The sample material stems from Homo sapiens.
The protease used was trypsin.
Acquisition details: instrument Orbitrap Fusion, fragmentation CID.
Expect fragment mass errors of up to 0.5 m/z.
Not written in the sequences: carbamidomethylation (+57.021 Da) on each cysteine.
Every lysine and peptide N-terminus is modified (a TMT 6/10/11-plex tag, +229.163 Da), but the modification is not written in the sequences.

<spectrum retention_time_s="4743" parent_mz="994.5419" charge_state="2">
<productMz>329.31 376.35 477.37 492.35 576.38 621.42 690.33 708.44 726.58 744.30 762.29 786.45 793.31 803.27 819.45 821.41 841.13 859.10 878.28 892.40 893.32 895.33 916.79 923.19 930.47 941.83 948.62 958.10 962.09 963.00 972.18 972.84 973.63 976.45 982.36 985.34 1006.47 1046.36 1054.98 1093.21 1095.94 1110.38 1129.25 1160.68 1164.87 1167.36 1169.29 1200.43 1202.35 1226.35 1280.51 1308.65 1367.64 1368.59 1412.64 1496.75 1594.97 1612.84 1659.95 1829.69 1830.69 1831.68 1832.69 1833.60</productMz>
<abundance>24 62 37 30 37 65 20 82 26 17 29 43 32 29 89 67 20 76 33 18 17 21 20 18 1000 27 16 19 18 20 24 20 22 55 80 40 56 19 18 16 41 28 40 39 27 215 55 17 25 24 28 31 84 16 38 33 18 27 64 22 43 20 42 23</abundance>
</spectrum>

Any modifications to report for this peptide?
No reportable modification.

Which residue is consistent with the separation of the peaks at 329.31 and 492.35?
The match is tyrosine (Y): gap 163.04, residue mass 163.06.

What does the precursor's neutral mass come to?
It is 1987.069 Da, since (m/z − 1.00728) × 2 gives that value.

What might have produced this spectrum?
VYESIGQYGGETVK (very high, 99%)

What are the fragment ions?
329.31 (b1) | 376.35 (y1) | 492.35 (b2) | 576.38 (y3) | 621.42 (b3) | 690.33 (b4-H2O) | 708.44 (b4) | 762.29 (y5) | 793.31 (a5) | 803.27 (b5-H2O) | 819.45 (y6) | 821.41 (b5) | 878.28 (b6) | 982.36 (y7) | 1006.47 (b7) | 1110.38 (y8) | 1167.36 (y9) | 1280.51 (y10) | 1367.64 (y11) | 1368.59 (y11 iso1) | 1412.64 (b11) | 1612.84 (b13) | 1659.95 (y13)